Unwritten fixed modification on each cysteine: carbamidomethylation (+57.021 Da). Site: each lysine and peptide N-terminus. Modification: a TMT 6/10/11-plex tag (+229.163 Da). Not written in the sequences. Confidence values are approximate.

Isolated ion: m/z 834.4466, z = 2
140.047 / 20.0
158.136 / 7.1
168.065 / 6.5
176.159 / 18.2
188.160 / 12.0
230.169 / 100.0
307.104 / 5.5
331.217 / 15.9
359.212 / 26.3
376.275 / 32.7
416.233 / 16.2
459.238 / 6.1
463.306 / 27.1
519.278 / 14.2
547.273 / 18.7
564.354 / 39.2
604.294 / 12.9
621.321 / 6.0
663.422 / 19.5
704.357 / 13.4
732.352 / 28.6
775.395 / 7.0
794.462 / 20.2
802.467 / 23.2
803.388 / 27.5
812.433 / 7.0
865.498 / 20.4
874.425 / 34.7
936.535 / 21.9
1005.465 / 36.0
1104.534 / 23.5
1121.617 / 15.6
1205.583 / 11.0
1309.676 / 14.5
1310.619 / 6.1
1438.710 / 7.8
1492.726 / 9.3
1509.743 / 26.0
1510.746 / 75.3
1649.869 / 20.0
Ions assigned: intact tag at 230.169, a1 at 331.217, b1 at 359.212, y1 at 376.275, b2 at 416.233, y2 at 463.306, a3 at 519.278, b3 at 547.273, y3 at 564.354, b4 at 604.294, y4 at 663.422, a5 at 704.357, b5 at 732.352, a6 at 775.395, y5 at 794.462, b6 at 803.388, y6 at 865.498, b7 at 874.425, y7 at 936.535, b8 at 1005.465, b9 at 1104.534, y9 at 1121.617, b10 at 1205.583, y11 at 1309.676
Assignment: EGMGQAAMVTSK (99%)
Modified residues: only the fixed ones
Intensity explained: 70%
Bond coverage: 11 of 11
Protein match: Urease (NEMVEDRAFT_v1g98292, A7RYZ6)
Location: 327-338
Order not fixed by the main ion series: none

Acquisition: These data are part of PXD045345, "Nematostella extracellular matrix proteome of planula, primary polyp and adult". The sample was obtained from Nematostella vectensis. Recorded for this sample: material: decellularized mesoglea (extracellular matrix). Digestion was done with trypsin. Spectra were acquired on Q Exactive.